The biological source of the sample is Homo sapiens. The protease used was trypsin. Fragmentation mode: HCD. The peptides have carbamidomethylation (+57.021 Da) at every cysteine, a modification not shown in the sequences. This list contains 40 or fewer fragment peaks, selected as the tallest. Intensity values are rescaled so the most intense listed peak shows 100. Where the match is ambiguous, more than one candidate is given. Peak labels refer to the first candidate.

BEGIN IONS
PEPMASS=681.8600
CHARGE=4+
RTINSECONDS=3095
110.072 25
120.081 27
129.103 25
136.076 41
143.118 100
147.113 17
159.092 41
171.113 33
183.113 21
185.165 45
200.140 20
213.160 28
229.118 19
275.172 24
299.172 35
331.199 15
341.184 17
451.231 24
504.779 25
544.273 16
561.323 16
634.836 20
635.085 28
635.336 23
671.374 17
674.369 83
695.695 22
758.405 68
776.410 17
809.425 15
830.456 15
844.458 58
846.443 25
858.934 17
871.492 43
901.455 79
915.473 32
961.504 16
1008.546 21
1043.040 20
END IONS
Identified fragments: {"a2": 143.118, "y13(2+)": 674.369, "y8": 758.405, "y16(2+)": 844.458, "y9": 871.492, "Y immonium": 136.076, "b3": 299.172, "b2": 171.113, "F immonium": 120.081, "y1-H2O": 129.103, "H immonium": 110.072, "y10(2+)": 504.779, "y3": 275.172, "y19(3+)": 695.695, "y10": 1008.546, "y19(2+)": 1043.040, "VE internal": 229.118, "y21(3+)": 776.410, "y7": 671.374, "y1": 147.113, "PKD internal": 341.184, "y11(2+)": 561.323, "y18(2+)": 961.504, "y22(3+)": 809.425}
Top candidate: GIQVEIYSFPKDPEIHLSGPLEAGK (prob. 90%)
Modified residues: none
Monoisotopic mass: 2723.4170 Da
Error: -2.3 ppm
Matched intensity: 64%
Cleavages seen: 14 of 24
Protein: Vascular cell adhesion protein 1 (VCAM1, P19320)
Protein's organism: Homo sapiens
Precursor neutral mass: 2723.411 Da